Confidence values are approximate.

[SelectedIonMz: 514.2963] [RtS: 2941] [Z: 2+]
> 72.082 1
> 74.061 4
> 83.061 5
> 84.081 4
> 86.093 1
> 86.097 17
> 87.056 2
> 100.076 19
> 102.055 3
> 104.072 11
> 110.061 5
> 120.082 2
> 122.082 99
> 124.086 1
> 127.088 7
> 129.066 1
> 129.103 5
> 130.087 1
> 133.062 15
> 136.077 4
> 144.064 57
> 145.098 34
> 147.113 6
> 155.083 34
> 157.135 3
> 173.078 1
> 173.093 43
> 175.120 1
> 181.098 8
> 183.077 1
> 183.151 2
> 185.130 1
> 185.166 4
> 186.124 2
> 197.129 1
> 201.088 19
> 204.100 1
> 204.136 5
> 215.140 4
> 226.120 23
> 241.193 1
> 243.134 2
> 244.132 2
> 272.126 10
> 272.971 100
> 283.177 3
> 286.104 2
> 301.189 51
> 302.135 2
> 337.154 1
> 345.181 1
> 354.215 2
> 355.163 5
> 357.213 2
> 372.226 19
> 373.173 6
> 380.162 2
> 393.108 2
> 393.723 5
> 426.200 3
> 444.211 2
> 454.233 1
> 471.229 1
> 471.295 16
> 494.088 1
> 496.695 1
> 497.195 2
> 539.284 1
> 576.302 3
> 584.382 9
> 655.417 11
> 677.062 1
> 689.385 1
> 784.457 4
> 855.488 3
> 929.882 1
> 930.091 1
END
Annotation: y1 147.11 | y2 204.14 | y3 301.19 | y4 372.23 | y5 471.30 | y6 584.38 | y7 655.42 | y8 784.46 | b2 173.09 | b3 244.13 | b4 373.17 | b5 444.21 | y1-H2O 129.10 | y1-NH3 130.09 | y2-H2O 186.12 | y3-H2O 283.18 | y4-H2O 354.22 | b2-H2O 155.08 | b3-H2O 226.12 | b4-H2O 355.16 | b5-H2O 426.20 | b6-H2O 539.28 | a2 145.10 | a4 345.18 | int. AI-CO 157.14 | int. AE-H2O 183.08 | int. AI 185.13 | int. AE 201.09 | int. AEA 272.13 | int. TAE 302.14 | immonium V 72.08 | immonium T 74.06 | immonium K-NH3 84.08 | immonium L/I 86.10 | immonium E 102.06
Best candidate: ATAEAIVAPGK (99%)
Modifications: none | Chemical formula: C45H78N12O15 | Mass error: +6.9 ppm | Explained intensity: 48% | Backbone bonds with an ion: 9 of 10 | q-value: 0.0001 | Protein match: Fructose-bisphosphate aldolase (IscW_ISCW011371, B7Q5H9) | Position in protein: 18-28

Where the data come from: Organisms in this study: Ixodes scapularis and Oryctolagus cuniculus. Conditions of this sample: extract: urea protein extract, trypsin digest. Digestion enzyme: trypsin. Instrument | Q Exactive HF.